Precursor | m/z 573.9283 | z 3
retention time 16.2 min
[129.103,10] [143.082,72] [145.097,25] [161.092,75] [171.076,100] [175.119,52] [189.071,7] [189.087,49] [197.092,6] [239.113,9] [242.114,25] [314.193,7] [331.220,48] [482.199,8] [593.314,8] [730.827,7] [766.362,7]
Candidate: STAGDTHLGGDDFDRR, probability 90%
Modified residues: none | Formula: C69H106N24O28 | Calculated mass: 1718.7608 Da | Cleavages seen: 5 of 15 | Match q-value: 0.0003 | Stretches of unproven order: S1-T2, G4-D12, F13-D14
Assignments: a2 161.092, b2-H2O 171.076, y1 175.119, b2 189.087, internal TH 239.113, b3-H2O 242.114, y2-NH3 314.193, y2 331.220, y4 593.314, y13++ 730.827

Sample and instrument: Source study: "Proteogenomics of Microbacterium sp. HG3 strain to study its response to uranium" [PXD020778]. Biological source: Microbacterium sp. Recorded for this sample: strain: HG3. Digestion: trypsin. Acquisition instrument: Q Exactive HF.